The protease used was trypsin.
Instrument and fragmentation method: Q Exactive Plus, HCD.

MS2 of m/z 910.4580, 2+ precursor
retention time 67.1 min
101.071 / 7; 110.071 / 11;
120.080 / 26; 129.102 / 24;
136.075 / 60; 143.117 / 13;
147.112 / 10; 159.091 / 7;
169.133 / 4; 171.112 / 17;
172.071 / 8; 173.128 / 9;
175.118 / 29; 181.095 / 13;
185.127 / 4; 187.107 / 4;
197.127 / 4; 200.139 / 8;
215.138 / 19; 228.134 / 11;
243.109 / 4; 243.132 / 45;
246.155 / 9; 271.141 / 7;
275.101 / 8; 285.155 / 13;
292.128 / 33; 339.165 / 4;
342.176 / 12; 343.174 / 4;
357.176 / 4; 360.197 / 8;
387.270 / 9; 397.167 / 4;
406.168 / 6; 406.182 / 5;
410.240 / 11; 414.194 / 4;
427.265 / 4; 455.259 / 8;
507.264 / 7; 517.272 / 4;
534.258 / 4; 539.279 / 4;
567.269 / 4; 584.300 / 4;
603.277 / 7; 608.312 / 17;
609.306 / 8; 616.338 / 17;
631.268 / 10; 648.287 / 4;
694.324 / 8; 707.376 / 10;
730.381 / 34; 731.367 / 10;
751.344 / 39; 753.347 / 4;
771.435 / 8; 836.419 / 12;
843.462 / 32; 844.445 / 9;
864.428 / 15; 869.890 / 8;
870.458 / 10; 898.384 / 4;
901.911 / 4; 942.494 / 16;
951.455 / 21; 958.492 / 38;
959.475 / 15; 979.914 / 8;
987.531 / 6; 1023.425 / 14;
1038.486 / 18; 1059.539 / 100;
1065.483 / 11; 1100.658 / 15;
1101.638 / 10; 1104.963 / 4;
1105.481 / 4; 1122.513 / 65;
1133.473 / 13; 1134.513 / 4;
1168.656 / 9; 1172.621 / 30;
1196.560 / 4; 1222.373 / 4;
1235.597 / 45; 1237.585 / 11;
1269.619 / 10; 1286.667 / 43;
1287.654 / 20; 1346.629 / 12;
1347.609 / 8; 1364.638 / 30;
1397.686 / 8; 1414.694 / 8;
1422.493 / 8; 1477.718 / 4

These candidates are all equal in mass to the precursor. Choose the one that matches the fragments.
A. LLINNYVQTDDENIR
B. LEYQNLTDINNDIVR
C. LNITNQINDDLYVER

LEYQNLTDINNDIVR, option B. How many b and y ions match? 1 for A, 11 for B and 2 for C.

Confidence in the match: very strong
Peak annotations:
immonium Q: 101.071
immonium Y: 136.075
y1: 175.118
a2: 215.138
b2: 243.132
y3: 387.270
int YQN: 406.168
b4: 534.258
y5: 616.338
b5-17: 631.268
y6: 730.381
y7: 843.462
y8: 958.492
y9: 1059.539
y10: 1172.621
y11: 1286.667
y12-17: 1397.686
Probably co-isolated: AVGNLELGNDEVTFNAR (2+), giving b2 171.112, b3 228.134, y2 246.155, b4 342.176, y3 360.197, b5 455.259, y4 507.264, b6 584.300, y5 608.312, y6 707.376, y7 836.419, y8 951.455, y10 1122.513, y11 1235.597, y12 1364.638, y13 1477.718